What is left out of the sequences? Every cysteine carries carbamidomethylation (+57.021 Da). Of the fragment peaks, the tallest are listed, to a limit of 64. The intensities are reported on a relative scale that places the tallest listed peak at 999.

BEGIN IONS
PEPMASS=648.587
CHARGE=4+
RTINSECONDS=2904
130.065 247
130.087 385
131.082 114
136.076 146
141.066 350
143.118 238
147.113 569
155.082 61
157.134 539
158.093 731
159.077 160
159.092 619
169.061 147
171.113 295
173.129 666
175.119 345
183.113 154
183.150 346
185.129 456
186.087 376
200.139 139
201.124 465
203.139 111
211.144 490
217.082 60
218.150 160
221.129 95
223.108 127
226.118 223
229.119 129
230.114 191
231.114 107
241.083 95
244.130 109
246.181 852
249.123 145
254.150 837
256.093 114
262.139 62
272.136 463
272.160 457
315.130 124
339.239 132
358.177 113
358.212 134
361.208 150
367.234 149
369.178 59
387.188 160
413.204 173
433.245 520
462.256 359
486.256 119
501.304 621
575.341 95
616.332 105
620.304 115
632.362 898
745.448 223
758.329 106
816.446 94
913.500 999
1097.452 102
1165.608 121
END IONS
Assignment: NAEEDKAIQEVAKGDTFLGITDVK
Confidence: probable, 90%
From protein: Mannose-binding protein C (MBL2, F7CI62); Protein's organism: Equus caballus; Observed mass: 2590.319 Da; Stretches of unproven order: N1-A2, E4-A7, I8-K13, G14-F17
Ion assignments: 147.113 is y1, 246.181 is y2, 361.208 is y3, 462.256 is y4, 575.341 is y5, 632.362 is y6, 745.448 is y7, 1165.608 is y11, 186.087 is b2, 315.130 is b3, 758.329 is b7, 130.087 is y1-NH3, 169.061 is b2-NH3, 158.093 is a2, 254.150 is internal GIT-H2O, 272.160 is internal GIT, 387.188 is internal GITD

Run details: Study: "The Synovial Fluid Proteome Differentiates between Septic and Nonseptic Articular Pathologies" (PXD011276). The sample material stems from Equus caballus. Digestion of the proteins employed trypsin. The mass spectrometer was Q Exactive.